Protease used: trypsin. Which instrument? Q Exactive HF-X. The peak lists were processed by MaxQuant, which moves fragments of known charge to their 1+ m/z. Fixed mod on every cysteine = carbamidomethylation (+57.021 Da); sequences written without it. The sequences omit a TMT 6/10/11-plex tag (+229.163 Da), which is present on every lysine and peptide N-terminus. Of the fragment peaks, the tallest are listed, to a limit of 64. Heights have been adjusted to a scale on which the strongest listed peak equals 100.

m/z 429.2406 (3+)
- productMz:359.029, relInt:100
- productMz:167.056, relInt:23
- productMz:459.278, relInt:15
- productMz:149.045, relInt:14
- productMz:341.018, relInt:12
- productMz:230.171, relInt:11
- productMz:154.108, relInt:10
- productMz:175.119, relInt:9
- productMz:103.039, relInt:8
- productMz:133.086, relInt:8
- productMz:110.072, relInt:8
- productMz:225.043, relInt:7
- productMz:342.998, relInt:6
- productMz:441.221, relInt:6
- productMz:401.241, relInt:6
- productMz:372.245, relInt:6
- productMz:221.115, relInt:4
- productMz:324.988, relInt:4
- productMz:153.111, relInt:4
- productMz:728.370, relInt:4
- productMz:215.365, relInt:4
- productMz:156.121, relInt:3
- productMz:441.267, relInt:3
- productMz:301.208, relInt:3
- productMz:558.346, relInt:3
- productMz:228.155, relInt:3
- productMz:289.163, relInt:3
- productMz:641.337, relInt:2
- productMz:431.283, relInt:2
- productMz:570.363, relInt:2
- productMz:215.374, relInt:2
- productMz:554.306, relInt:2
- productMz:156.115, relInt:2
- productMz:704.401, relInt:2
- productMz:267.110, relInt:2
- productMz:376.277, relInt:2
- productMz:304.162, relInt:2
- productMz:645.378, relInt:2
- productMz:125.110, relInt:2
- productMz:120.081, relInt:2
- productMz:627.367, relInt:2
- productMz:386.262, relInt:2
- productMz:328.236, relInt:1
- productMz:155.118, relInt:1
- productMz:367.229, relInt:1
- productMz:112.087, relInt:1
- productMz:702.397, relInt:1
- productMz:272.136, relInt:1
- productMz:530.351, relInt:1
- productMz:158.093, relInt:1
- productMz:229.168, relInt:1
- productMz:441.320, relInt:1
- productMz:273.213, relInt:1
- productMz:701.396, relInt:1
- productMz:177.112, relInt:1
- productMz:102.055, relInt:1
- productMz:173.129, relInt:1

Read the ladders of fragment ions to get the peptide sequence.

The precursor at m/z 429.2406 with charge 3+ has a neutral mass of 1284.700 Da.

The y series is read from the C-terminus and starts from water plus a proton (19.018):
y1 175.119: +156.101 = R
y2 304.162: +129.043 = E
y3 441.221: +137.059 = H
y4 554.306: +113.085 = L/I
y5 641.337: +87.031 = S
y6 728.370: +87.033 = S
Intact peptide (MH+) less the final y ion: 557.34 = an unassigned stretch

The b ions, taken from the N-terminus, build up from a proton (1.007):
b1 301.208: +300.201 = A with the terminal +229.16
b2 372.245: +71.037 = A
b3 459.278: +87.033 = S
b4 558.346: +99.068 = V
b5 645.378: +87.032 = S

It matches AASVSSLHER, which is 1284.699 Da by calculation. The mass differences alone cannot distinguish L from I.

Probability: 99%
Labelled peaks:
102.06 → imm. E
110.07 → imm. H
112.09 → imm. R-NH3
158.09 → y1-NH3
175.12 → y1
221.12 → y3²⁺
230.17 → whole tag
273.21 → a1
301.21 → b1
304.16 → y2
372.25 → b2
431.28 → a3
441.22 → y3
441.27 → b3-H2O
459.28 → b3
530.35 → a4
554.31 → y4
558.35 → b4
627.37 → b5-H2O
641.34 → y5
645.38 → b5
728.37 → y6